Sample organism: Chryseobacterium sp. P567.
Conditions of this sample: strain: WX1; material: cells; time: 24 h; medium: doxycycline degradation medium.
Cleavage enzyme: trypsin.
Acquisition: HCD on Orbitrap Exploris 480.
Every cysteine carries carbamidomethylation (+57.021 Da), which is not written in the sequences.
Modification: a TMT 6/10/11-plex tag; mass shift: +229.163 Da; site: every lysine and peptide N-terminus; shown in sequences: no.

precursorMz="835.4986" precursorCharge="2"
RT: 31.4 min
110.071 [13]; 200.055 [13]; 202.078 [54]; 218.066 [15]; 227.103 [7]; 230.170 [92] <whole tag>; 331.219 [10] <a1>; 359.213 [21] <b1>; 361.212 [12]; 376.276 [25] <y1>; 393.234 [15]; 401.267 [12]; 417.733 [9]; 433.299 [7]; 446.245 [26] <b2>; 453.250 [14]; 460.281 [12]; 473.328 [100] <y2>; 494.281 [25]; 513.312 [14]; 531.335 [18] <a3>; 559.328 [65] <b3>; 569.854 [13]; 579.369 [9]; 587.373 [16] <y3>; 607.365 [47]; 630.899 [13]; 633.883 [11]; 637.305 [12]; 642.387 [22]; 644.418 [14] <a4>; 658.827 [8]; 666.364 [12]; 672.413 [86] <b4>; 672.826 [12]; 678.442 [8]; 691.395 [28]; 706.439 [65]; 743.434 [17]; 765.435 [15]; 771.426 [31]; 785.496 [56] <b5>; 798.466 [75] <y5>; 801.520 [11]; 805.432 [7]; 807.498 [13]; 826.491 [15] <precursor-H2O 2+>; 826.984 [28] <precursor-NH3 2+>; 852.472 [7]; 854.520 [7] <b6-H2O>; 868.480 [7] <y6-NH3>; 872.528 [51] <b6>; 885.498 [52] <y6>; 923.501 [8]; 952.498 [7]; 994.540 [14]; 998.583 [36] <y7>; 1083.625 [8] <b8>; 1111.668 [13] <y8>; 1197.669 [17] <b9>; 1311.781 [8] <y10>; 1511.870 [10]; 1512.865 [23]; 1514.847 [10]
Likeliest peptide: ESLILSPNNPK
Confidence: 99%
Precursor error: +0.6 ppm | Backbone bonds with an ion: 9 of 10 | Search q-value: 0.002 | Order not fixed by the main ion series: P7-N8